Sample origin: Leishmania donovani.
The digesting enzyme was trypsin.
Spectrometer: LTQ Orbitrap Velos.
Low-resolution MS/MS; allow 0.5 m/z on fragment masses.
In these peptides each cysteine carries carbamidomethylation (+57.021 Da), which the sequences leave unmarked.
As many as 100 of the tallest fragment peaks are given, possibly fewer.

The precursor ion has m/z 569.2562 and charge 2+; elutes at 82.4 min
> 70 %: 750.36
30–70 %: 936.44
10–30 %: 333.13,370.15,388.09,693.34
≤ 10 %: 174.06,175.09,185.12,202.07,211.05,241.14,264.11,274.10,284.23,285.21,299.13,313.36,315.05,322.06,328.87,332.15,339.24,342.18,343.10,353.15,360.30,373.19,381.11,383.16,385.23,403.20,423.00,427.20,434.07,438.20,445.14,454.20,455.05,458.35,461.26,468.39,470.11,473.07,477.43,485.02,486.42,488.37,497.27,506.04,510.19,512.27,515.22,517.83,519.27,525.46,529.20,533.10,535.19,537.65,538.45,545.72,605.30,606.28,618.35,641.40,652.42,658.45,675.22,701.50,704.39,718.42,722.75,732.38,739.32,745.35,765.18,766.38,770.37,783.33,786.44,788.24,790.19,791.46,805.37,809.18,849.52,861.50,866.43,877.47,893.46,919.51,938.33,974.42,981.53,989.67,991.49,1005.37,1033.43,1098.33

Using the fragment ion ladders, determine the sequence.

The neutral mass of the precursor (m/z 569.2562, 2+) is 1136.498 Da.

We read the y series from the C-terminus, starting from water plus a proton (19.018):
y(n) 333.13: +314.11 = a mass that would fit K/Q + W
y(n) 519.27: +186.14 = W
y(n) 606.28: +87.01 = S
y(n) 693.34: +87.06 = S
y(n) 750.36: +57.02 = G
y(n) 936.44: +186.08 = W
Between the last y ion and the whole peptide (MH+): 201.07 = a mass that would fit N + S

The b ions, taken from the N-terminus, build up from a proton (1.007):
b2 202.07: +201.06 = a mass that would fit N + S
b3 388.09: +186.02 = W
b4 445.14: +57.05 = G
b(n) 805.37: +360.23 = unidentified residues
b(n) 991.49: +186.12 = a mass that would fit W, or A + D, or E + G, or S + V
(MH+ - H2O) less the final b ion: 128.00 = K/Q

Partial sequence: {201.06}WGSSW{186.12}(K/Q).

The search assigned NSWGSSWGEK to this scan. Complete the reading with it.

Gap 201.06 -> NS (201.075)
Gap 186.12 -> GE (186.064)
The whole peptide comes to 1136.489 Da, against 1136.498 measured.

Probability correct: 99%
Annotation:
174.06	a2
202.07	b2
333.13	y3
370.15	b3-H2O
388.09	b3
427.20	b4-H2O
445.14	b4
515.22	b5-NH3
519.27	y4
606.28	y5
693.34	y6
732.38	y7-H2O
750.36	y7
805.37	b7
936.44	y8
974.42	b9-NH3
991.49	b9